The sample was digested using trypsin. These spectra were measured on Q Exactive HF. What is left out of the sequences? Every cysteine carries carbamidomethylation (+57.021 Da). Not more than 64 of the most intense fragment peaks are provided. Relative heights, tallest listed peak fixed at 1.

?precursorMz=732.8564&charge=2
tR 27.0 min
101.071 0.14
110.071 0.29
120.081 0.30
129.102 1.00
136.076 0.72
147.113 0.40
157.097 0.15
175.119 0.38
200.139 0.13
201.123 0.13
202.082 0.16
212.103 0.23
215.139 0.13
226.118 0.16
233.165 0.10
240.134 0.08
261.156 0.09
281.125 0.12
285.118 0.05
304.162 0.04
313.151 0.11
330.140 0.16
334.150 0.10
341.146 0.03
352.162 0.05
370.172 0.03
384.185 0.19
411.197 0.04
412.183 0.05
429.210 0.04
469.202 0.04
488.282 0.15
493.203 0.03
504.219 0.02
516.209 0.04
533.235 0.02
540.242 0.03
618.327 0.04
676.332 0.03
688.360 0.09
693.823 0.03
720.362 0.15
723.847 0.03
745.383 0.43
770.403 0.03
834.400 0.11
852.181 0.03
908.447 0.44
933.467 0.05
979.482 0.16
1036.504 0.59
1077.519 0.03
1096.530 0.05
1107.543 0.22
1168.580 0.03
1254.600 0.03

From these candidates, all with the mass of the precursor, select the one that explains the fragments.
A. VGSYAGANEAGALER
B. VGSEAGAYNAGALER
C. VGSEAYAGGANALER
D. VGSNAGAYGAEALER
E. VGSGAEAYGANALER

D
Tally of matched b and y ions: 5 for A, 4 for B, 4 for C, 11 for D and 4 for E.

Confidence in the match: very strong, 99%
Fragment assignments: a2 = 129.102; imm(Y) = 136.076; y10 = 1036.504; y8 = 908.447; y7 = 745.383; y1 = 175.119; y11 = 1107.543; GSNA internal = 330.140; SN internal = 202.082; y9 = 979.482; b3-H2O = 226.118; b2 = 157.097; y4 = 488.282; y6 = 688.360; b5-NH3 = 412.183; b5 = 429.210; b5-H2O = 411.197; y2 = 304.162; b6-NH3 = 469.202; parent-H2O²⁺ = 723.847; b7-NH3 = 540.242; b4-NH3 = 341.146